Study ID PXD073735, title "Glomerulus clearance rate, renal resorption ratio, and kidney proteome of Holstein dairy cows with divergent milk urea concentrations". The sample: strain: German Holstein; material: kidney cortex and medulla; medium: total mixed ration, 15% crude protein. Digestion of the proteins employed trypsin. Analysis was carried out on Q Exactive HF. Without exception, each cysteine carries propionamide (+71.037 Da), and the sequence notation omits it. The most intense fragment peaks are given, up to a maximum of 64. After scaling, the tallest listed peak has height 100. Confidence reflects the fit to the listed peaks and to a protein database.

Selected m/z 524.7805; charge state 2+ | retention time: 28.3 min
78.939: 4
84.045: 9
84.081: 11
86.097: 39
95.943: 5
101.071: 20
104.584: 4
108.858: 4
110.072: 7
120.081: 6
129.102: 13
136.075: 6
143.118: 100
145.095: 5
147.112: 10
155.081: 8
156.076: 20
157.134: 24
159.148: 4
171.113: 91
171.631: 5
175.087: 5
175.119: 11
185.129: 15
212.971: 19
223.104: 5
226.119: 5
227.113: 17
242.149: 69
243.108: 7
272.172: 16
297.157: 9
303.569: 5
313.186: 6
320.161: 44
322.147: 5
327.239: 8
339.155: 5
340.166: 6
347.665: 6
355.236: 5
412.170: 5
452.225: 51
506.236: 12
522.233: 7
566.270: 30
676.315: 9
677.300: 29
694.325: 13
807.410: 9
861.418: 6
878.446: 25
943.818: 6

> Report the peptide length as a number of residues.
10 residues long.

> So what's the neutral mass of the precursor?
Applying (m/z − 1.00728) × 2 yields 1047.546 Da.

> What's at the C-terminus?
Residue: histidine (H).

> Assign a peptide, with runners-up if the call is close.
AVALQNPQAH
Reliability: firm

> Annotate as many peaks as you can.
84.045 → imm(Q-NH3)
86.097 → imm(L/I)
101.071 → imm(Q)
110.072 → imm(H)
143.118 → a2+
156.076 → y1+
157.134 → int(AL-CO)
171.113 → b2+
185.129 → int(AL)
226.119 → int(PQ)
227.113 → y2+
242.149 → b3+
243.108 → int(QN)
297.157 → int(PQA)
313.186 → int(ALQ)
327.239 → a4+
339.155 → y6-NH3++
347.665 → y6++
355.236 → b4+
452.225 → y4+
566.270 → y5+
677.300 → y6-NH3+
694.325 → y6+
807.410 → y7+
861.418 → y8-NH3+
878.446 → y8+

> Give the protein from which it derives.
Cytochrome b-c1 complex subunit 2, mitochondrial (UQCRC2, P23004), residues 163 to 172.